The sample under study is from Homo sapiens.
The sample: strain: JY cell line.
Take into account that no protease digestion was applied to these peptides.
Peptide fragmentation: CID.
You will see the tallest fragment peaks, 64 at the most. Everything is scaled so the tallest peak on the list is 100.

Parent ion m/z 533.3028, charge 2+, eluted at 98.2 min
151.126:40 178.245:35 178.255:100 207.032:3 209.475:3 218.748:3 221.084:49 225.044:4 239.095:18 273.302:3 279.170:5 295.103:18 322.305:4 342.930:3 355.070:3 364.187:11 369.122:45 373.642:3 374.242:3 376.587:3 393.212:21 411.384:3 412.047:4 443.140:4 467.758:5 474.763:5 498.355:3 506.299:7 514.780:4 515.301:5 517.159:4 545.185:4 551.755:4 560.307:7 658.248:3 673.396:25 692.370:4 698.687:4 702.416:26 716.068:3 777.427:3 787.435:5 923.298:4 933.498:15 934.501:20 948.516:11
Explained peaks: y2 (279.170), y3 (393.212), y4 (506.299), y6 (702.416), b3 (364.187), b5 (560.307), b6 (673.396), b7 (787.435), b8 (934.501)
Assignment: SLYPVLNFL
Confidence in the match: 99%
Modified residues: none | Intensity explained: 22% | Cleavages seen: 5 of 8 | Protein match: GPI-anchor transamidase component PIGS (PIGS, Q96S52) | Neutral mass: 1064.591 Da | Order not shown by the fragments: S1-Y3, P4-V5